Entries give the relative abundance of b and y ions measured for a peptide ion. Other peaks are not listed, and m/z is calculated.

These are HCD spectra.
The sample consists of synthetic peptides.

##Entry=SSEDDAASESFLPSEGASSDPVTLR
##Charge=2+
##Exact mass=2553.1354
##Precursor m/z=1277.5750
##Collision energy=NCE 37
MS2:
175.071=1 b2;
175.119=8 y1;
288.203=2 y2;
304.114=2 b3;
389.251=4 y3;
419.141=3 b4;
488.319=1 y4;
534.168=3 b5;
585.372=100 y5;
605.205=4 b6;
676.242=3 b7;
700.399=2 y6;
763.274=1 b8;
787.431=1 y7;
874.463=2 y8;
892.317=1 b9;
945.500=1 y9;
979.349=1 b10;
1002.521=7 y10;
1131.564=2 y11;
1218.596=2 y12;
1315.649=32 y13;
1428.733=5 y14;
1575.801=2 y15;
1662.833=2 y16;
1791.876=1 y17;
1878.908=1 y18;
1949.945=1 y19
END

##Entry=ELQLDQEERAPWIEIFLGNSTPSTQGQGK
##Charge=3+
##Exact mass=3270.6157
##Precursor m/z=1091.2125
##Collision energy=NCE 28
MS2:
147.113=5 y1;
195.111=2 y4^2;
204.134=13 y2;
243.134=11 b2;
332.193=4 y3;
353.180=16 y7^2;
371.193=16 b3;
389.214=22 y4;
401.706=3 y8^2;
484.277=5 b4;
517.273=9 y5;
581.278=3 y12^2;
606.796=7 b10^2;
618.321=13 y6;
655.323=7 b11^2;
705.353=6 y7;
748.362=26 b12^2;
802.405=100 y8;
804.904=17 b13^2;
832.418=4 y16^2;
856.405=5 b7;
869.426=32 b14^2;
903.453=21 y9;
925.968=8 b15^2;
985.447=4 b8;
990.485=20 y10;
999.502=3 b16^2;
1104.528=13 y11;
1141.548=13 b9;
1161.549=48 y12;
1212.585=27 b10;
1274.634=14 y13;
1421.702=8 y14;
1451.223=5 y26^2;
1495.718=6 b12;
1608.802=6 b13;
1737.844=8 b14
END

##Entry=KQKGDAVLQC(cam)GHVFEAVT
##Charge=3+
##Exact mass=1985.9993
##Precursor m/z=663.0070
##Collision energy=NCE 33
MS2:
110.071=66 Imm-H;
120.066=100 y1;
219.134=15 y2;
257.161=6 b2;
364.208=9 b7^2;
385.256=4 b3;
420.751=6 b8^2;
484.780=3 b9^2;
557.304=9 b5;
628.341=7 b6;
661.835=33 b12^2;
711.370=30 b13^2;
727.410=17 b7;
784.904=17 b14^2;
849.425=56 b15^2;
884.944=81 b16^2;
934.478=14 b17^2;
1185.604=4 b11
END

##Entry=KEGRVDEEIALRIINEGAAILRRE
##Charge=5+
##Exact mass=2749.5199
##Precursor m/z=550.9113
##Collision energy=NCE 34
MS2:
148.060=56 y1;
258.145=7 b2;
304.162=12 y2;
343.185=23 b6^2;
443.267=44 y8^2;
528.770=11 b9^2;
541.993=20 y14^3;
564.810=32 y10^2;
565.672=100 y15^3;
603.367=97 y16^3;
620.830=8 b11^2;
621.352=22 y11^2;
646.381=59 y17^3;
677.894=30 y12^2;
689.395=96 y18^3;
727.738=19 y19^3;
760.760=10 y20^3;
764.429=11 b21^3;
962.018=9 b17^2;
997.537=9 b18^2
END

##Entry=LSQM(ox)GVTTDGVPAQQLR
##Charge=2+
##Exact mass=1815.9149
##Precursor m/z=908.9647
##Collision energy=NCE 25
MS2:
175.119=3 y1;
201.123=1 b2;
288.203=3 y2;
329.182=3 b3;
416.262=5 y3;
476.217=7 b4;
533.239=3 b5;
544.320=4 y4;
615.357=2 y5;
632.307=13 b6;
712.410=100 y6;
733.355=4 b7;
744.877=4 y14^2;
808.907=10 y15^2;
811.478=3 y7;
834.403=2 b8;
852.423=3 y16^2;
868.500=17 y8;
949.430=5 b9;
983.527=12 y9;
1006.451=2 b10;
1084.575=14 y10;
1105.519=16 b11;
1185.622=37 y11;
1202.572=1 b12;
1273.609=1 b13;
1284.691=3 y12;
1341.712=11 y13;
1401.668=1 b14;
1488.748=3 y14;
1529.726=1 b15;
1642.811=1 b16
END

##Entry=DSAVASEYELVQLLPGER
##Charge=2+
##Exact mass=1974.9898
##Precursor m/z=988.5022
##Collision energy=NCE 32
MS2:
175.119=9 y1;
203.066=1 b2;
274.103=17 b3;
361.183=1 y3;
373.172=12 b4;
444.209=6 b5;
458.236=100 y4;
531.241=1 b6;
571.320=26 y5;
660.284=4 b7;
684.404=14 y6;
812.462=23 y7;
823.347=3 b8;
911.531=15 y8;
952.389=6 b9;
1024.615=11 y9;
1065.474=5 b10;
1153.658=10 y10;
1164.542=4 b11;
1316.721=10 y11;
1405.685=3 b13;
1445.763=4 y12;
1532.796=7 y13;
1603.833=5 y14
END

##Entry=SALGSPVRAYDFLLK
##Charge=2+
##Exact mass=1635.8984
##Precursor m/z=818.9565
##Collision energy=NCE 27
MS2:
147.113=71 y1;
159.076=8 b2;
260.197=83 y2;
272.160=8 b3;
329.182=6 b4;
373.281=16 y3;
416.214=7 b5;
520.349=78 y4;
559.285=17 b11^2;
611.353=8 y10^2;
632.820=26 b12^2;
635.376=5 y5;
654.869=3 y11^2;
683.380=8 y12^2;
689.362=14 b13^2;
739.922=13 y13^2;
745.904=3 b14^2;
768.436=5 b8;
775.440=3 y14^2;
798.440=5 y6;
839.473=4 b9;
869.477=3 y7;
1002.537=7 b10;
1117.564=100 b11;
1221.699=13 y10;
1264.632=46 b12;
1308.731=2 y11;
1365.753=9 y12;
1377.716=69 b13;
1478.837=1 y13;
1490.800=44 b14
END